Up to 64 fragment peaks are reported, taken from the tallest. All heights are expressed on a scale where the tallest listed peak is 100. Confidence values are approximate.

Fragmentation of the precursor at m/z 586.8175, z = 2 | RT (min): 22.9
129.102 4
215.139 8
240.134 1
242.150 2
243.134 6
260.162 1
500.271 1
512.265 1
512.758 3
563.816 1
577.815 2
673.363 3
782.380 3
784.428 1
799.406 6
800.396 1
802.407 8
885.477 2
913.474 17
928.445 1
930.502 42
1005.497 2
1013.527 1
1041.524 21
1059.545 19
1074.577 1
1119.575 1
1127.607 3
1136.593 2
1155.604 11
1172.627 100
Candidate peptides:
1. LEKERQEQL 99%
Theoretical neutral mass: 1171.6197 Da | Error: +0.6 ppm | Intensity explained: 86% | Protein's organism: Homo sapiens | Measured neutral mass: 1171.620 Da
Labelled peaks:
* 215.139 = a2
* 242.150 = y2-H2O
* 243.134 = b2
* 260.162 = y2
* 500.271 = b4
* 512.265 = b8-H2O²⁺
* 512.758 = b8-NH3²⁺
* 577.815 = prec-H2O²⁺
* 673.363 = y5
* 784.428 = b6
* 802.407 = y6
* 885.477 = a7
* 913.474 = b7
* 930.502 = y7
* 1041.524 = b8
* 1059.545 = y8
* 1172.627 = prec

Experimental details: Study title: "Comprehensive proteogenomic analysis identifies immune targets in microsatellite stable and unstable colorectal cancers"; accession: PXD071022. The origin of the sample is Homo sapiens. Recorded for this sample: material: primary tumor tissue (large intestine); clinical group: colorectal adenocarcinoma; extract: HLA class I peptides (W6/32 immunoprecipitation). These are peptides measured without any protease digest. Mass spectrometer: Orbitrap Ascend.